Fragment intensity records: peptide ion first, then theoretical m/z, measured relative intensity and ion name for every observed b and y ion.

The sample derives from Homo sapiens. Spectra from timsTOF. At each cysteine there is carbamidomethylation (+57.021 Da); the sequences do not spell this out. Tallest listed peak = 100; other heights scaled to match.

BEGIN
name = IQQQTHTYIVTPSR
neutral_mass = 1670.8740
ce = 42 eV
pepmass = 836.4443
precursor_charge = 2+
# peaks
    359.204 = 45 y3
    370.208 = 72 b3
    460.251 = 36 y4
    498.267 = 21 b4
    559.320 = 62 y5
    599.315 = 85 b5
    672.404 = 100 y6
    736.374 = 30 b6
    835.467 = 55 y7
    837.421 = 100 b7
    936.515 = 38 y8
    1000.485 = 28 b8
    1073.574 = 81 y9
    1174.621 = 23 y10
    1212.637 = 66 b10
    1313.685 = 23 b11
    1430.739 = 11 y12
    1558.797 = 54 y13
END

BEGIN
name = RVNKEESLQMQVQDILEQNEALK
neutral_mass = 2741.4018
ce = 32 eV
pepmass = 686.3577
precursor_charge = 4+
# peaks
    331.234 = 72 y3
    472.756 = 18 y8++
    498.315 = 100 b4
    529.298 = 73 y9++
    542.791 = 70 b9++
    574.320 = 81 y5
    608.311 = 83 b10++
    627.357 = 42 b5
    650.841 = 86 y11++
    672.340 = 52 b11++
    702.378 = 58 y6
    721.875 = 67 b12++
    764.404 = 48 y13++
    785.904 = 77 b13++
    831.421 = 81 y7
    843.417 = 89 b14++
    843.432 = 50 b7
    899.959 = 48 b15++
    944.505 = 64 y8
    1084.575 = 24 b9
    1172.616 = 41 y10
    1300.674 = 28 y11
END

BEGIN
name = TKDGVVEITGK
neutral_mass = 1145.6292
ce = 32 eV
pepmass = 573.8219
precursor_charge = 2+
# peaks
    305.182 = 40 y3
    345.177 = 90 b3
    418.266 = 44 y4
    547.309 = 83 y5
    600.335 = 33 b6
    646.377 = 73 y6
    729.378 = 100 b7
    745.445 = 19 y7
    802.467 = 47 y8
    917.494 = 69 y9
    943.509 = 17 b9
END

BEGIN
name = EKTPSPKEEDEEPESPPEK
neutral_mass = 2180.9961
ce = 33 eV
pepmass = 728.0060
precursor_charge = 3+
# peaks
    258.145 = 88 b2
    359.193 = 90 b3
    373.208 = 12 y3
    392.198 = 71 y7++
    456.245 = 60 b4
    456.719 = 52 y8++
    470.261 = 39 y4
    543.277 = 31 b5
    557.293 = 42 y5
    635.794 = 87 b11++
    686.336 = 18 y6
    700.315 = 60 b12++
    768.425 = 33 b7
    783.388 = 100 y7
    813.362 = 60 b14++
    820.370 = 56 y14++
    863.886 = 33 y15++
    912.413 = 54 y16++
    912.431 = 48 y8
    962.937 = 34 y17++
    1141.537 = 44 b10
    1156.500 = 24 y10
    1270.580 = 34 b11
    1625.718 = 18 b14
END

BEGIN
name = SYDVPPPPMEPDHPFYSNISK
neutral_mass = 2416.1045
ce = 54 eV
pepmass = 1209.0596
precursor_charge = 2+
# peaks
    251.103 = 27 b2
    347.229 = 51 y3
    366.130 = 60 b3
    465.198 = 34 b4
    548.304 = 33 y5
    562.251 = 100 b5
    659.304 = 71 b6
    711.367 = 34 y6
    955.488 = 27 y8
    1092.547 = 5 y9
    1210.545 = 39 b11
    1304.627 = 5 y11
END

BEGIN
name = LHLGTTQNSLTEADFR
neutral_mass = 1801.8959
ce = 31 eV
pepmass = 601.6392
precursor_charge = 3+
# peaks
    251.150 = 21 b2
    322.187 = 69 y2
    364.234 = 50 b3
    376.208 = 45 b7++
    421.256 = 22 b4
    433.230 = 60 b8++
    437.214 = 35 y3
    476.746 = 33 b9++
    508.251 = 39 y4
    522.303 = 30 b5
    623.351 = 27 b6
    637.294 = 73 y5
    720.342 = 31 y13++
    738.342 = 100 y6
    751.410 = 24 b7
    851.426 = 31 y7
    865.453 = 16 b8
    938.458 = 4 y8
    952.485 = 14 b9
    1052.501 = 16 y9
    1065.569 = 32 b10
END

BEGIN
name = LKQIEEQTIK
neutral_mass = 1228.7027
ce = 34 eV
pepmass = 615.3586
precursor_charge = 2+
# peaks
    361.245 = 80 y3
    370.245 = 60 b3
    618.346 = 86 y5
    747.388 = 39 y6
    860.472 = 38 y7
    988.531 = 88 y8
    1083.604 = 100 b9
    1116.626 = 9 y9
END

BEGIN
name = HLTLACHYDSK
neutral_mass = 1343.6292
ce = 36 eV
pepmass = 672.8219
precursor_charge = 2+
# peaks
    251.150 = 76 b2
    349.172 = 7 y3
    352.198 = 36 b3
    465.282 = 25 b4
    512.235 = 25 y4
    536.319 = 31 b5
    649.294 = 21 y5
    696.350 = 69 b6
    809.325 = 29 y6
    880.362 = 38 y7
    993.446 = 16 y8
    1094.494 = 100 y9
    1111.499 = 67 b9
    1207.578 = 7 y10
END

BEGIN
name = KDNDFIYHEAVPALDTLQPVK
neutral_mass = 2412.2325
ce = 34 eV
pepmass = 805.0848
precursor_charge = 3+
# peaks
    358.172 = 42 b3
    471.293 = 73 y4
    473.199 = 35 b4
    517.241 = 44 b8++
    541.316 = 100 y10++
    581.762 = 30 b9++
    590.850 = 55 y11++
    617.280 = 94 b10++
    620.267 = 14 b5
    666.815 = 49 b11++
    715.341 = 44 b12++
    733.352 = 32 b6
    750.859 = 79 b13++
    800.451 = 34 y7
    840.951 = 53 y15++
    896.415 = 44 b7
    915.439 = 33 b16++
    971.981 = 42 b17++
    984.572 = 23 y9
    1036.010 = 55 b18++
    1081.625 = 97 y10
    1084.537 = 40 b19++
    1233.553 = 6 b10
    1332.622 = 33 b11
END